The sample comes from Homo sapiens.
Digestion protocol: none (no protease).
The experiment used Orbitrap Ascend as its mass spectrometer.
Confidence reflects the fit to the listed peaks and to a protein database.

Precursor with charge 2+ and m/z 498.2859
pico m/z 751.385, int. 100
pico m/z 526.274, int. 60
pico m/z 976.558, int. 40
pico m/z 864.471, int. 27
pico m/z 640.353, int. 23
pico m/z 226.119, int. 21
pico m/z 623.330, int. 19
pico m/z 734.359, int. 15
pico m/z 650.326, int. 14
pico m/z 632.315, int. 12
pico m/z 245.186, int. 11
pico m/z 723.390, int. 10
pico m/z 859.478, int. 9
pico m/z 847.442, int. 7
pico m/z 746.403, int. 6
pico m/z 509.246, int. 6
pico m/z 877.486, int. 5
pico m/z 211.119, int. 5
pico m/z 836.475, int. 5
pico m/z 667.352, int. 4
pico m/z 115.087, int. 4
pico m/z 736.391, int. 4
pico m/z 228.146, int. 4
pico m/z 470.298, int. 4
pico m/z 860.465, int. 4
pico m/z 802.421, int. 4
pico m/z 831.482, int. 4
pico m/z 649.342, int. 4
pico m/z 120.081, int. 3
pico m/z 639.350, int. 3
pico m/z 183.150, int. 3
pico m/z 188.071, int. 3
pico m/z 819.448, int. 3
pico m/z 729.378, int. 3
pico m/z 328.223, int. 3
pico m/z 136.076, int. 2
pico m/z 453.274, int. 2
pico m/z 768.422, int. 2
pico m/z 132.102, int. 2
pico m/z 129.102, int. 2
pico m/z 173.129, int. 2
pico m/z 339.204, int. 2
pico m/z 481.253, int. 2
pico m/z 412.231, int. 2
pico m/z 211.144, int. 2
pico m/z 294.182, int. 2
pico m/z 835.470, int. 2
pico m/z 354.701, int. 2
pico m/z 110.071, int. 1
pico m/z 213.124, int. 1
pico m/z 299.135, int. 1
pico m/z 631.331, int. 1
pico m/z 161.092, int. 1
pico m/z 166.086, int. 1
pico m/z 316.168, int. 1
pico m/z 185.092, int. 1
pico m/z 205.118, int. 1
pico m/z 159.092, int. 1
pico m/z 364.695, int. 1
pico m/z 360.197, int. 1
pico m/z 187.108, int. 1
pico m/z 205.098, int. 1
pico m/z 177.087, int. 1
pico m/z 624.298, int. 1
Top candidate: ARPSNPQLL
P(correct): 0.99
Lower-ranked matches: none in contention
Chemical formula: C43H74N14O13
Precursor mass error: +1.3 ppm
Bond coverage: 6 of 8
Protein: Netrin receptor UNC5B (UNC5B, Q8IZJ1)
Taxon: Homo sapiens
Residues whose order the peaks leave open: A1-R2, P3-S4
Fragment ions: y1 132.102; int PS 185.092; b2-NH3 211.119; int PQ 226.119; b2 228.146; y2 245.186; int PSN 299.135; int PQL 339.204; b4 412.231; y4-NH3 453.274; y4 470.298; b5-NH3 509.246; b5 526.274; b6 623.330; a7 723.390; b7-NH3 734.359; b7 751.385; y7 768.422; a8 836.475; b8-NH3 847.442; b8 864.471